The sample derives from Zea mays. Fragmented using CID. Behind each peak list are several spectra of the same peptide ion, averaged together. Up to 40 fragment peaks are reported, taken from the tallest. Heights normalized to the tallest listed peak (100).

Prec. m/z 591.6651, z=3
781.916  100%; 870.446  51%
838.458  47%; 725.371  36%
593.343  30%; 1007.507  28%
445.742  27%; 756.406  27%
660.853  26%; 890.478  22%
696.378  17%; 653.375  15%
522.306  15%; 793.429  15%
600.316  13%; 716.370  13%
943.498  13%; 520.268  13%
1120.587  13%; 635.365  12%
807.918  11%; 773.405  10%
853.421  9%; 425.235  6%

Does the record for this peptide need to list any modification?
Negative.

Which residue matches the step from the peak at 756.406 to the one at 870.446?
The gap equals 114.040 and corresponds to asparagine (N), which has a residue mass of 114.043.

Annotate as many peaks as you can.
- y4, 522.31
- y5 +A, 593.34
- y6 +Y, 756.41
- y7 +N, 870.45
- y8 +H, 1007.51
- y9 +L, 1120.59
- y11^2 +TV, 660.85
- y12^2 +E, 725.37
- y13^2 +L, 781.92
- y14^2 +L, 838.46
- b6, 653.38
- y7-NH3, 853.42
- y12-H2O^2, 716.37
- y13-NH3^2, 773.41
- b6-H2O, 635.37

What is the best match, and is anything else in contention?
PLLETVLHNYALHPR (firm)

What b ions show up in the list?
b6.

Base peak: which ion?
You are looking at y13^2 at m/z 781.916, which corresponds to the last 13 residues (LETVLHNYALHPR), charge 2+.

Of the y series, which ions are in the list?
y4, y5, y6, y7, y8, y9, y11, y12, y13 and y14.